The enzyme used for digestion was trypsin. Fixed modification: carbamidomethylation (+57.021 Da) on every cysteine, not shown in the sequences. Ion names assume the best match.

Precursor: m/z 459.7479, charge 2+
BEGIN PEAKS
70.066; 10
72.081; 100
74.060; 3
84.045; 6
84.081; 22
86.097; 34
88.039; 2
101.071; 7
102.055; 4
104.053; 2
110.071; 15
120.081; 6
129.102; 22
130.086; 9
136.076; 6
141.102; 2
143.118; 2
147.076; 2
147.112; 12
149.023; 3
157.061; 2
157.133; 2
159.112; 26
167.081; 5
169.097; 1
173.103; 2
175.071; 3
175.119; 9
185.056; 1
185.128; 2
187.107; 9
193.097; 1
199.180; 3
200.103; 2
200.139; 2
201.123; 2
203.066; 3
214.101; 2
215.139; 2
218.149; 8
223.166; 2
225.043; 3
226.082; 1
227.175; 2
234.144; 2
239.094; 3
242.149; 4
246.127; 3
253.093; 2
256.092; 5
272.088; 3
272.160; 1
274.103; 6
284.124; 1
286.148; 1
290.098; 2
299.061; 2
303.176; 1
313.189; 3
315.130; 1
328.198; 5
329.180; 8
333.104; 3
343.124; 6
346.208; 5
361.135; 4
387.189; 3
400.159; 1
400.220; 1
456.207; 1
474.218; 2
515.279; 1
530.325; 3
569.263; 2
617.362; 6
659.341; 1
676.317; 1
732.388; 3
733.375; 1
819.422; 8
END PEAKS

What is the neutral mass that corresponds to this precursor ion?
917.481 Da, from (m/z − 1.00728) × 2.

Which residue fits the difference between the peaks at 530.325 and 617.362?
The separation is 87.037, consistent with serine (S) at residue mass 87.032.

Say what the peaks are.
imm V 72.081
imm L/I 86.097
a2 159.112
imm K-NH3 84.081
y1-H2O 129.102
y1 147.112
b2 187.107
y1-NH3 130.086
y2 218.149
y8 819.422
y3-NH3 329.180
imm Q 101.071
imm Q-NH3 84.045
y6 617.362
int(DSA) 274.103
y3 346.208
y3-H2O 328.198
int(DSA-H2O) 256.092
int(SDSA) 361.135
int(LQ) 242.149
y7 732.388
y5 530.325
int(SD) 203.066
int(DSAL) 387.189
int(SD-CO) 175.071
int(SDS-H2O) 272.088
int(ALQ) 313.189
int(SDS) 290.098
int(AL) 185.128
y2-H2O 200.139
imm D 88.039
int(AL-CO) 157.133
y2-NH3 201.123
int(QA) 200.103
b2-H2O 169.097
int(SD-H2O) 185.056
int(SAL) 272.160
b3-H2O 284.124
int(SALQ) 400.220

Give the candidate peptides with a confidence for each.
VSDSALQAK
Estimated probability: 0.99

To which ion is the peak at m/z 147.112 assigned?
m/z 147.112 corresponds to y1, i.e. the last residue (K), charge 1+.

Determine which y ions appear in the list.
y1, y2, y3, y5, y6, y7 and y8.